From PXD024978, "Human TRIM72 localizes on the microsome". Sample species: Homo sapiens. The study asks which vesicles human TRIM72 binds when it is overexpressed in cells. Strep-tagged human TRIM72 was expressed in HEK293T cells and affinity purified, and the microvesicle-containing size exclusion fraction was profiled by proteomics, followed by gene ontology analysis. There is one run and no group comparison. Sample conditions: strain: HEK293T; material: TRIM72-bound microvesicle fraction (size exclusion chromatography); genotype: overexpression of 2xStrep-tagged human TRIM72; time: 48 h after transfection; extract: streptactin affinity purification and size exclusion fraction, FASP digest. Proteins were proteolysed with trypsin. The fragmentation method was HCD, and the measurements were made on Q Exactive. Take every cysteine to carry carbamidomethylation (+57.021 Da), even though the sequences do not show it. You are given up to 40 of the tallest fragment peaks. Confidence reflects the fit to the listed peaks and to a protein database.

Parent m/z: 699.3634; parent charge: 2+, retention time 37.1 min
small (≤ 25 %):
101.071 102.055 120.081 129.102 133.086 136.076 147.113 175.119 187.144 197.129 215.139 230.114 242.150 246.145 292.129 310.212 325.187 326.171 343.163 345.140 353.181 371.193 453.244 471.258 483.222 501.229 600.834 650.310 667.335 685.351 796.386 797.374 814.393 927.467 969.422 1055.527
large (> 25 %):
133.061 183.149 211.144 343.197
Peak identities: y1 +N 133.061, y2 +L 246.145, y3 +P 343.197, y4 +Q 471.258, b2 +TQ 230.114, b3 +D 345.140, b5 +GV 501.229, b7 +AL 685.351, b8 +E 814.393, b10 +IQ 1055.527, y3-H2O 325.187, y3-NH3 326.171, y4-H2O 453.244, b5-H2O 483.222, b7-H2O 667.335, b8-H2O 796.386, b8-NH3 797.374, int. PL-CO 183.149, int. PL 211.144, int. IQ 242.150, int. DGVA 343.163, int. EIQ-H2O 353.181, int. EIQ 371.193, immonium Q 101.071, immonium E 102.055
Putative IDs:
#1 TQDGVALEIQPLN, probability 0.99
Modifications: none; Formula: C60H100N16O22; Precursor error: -5.4 ppm; Explained intensity: 78%; Backbone bonds with an ion: 9 of 12; Protein's organism: Homo sapiens; Specificity: one end was not made by the enzyme; Order not fixed by the main ion series: T1-Q2, G4-V5, A6-L7